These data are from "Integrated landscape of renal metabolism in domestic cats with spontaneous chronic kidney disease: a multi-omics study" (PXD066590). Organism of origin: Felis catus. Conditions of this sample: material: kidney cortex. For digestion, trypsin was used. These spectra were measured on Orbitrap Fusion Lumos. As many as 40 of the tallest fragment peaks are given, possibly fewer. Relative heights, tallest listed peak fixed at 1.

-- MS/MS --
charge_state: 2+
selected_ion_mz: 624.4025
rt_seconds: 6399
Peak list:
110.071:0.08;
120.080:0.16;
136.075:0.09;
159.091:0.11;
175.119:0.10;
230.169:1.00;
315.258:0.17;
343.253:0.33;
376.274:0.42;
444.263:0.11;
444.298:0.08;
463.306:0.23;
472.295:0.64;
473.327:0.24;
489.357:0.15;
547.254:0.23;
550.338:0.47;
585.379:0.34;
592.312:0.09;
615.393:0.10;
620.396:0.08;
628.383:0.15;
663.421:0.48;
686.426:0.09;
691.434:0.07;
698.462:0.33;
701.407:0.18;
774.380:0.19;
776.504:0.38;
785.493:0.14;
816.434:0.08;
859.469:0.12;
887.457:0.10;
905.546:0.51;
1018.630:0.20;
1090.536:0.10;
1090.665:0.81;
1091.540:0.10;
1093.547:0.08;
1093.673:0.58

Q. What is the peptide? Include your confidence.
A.
1) [TMT6plex]-LEILSSK[TMT6plex]: 0.99

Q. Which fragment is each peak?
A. tag ion 230.169 | a1 315.258 | b1 343.253 | y1 376.274 | a2 444.298 | y2 463.306 | b2 472.295 | y3 550.338 | b3 585.379 | parent-H2O++ 615.393 | y4 663.421 | b4 698.462 | y5 776.504 | b5 785.493 | y6 905.546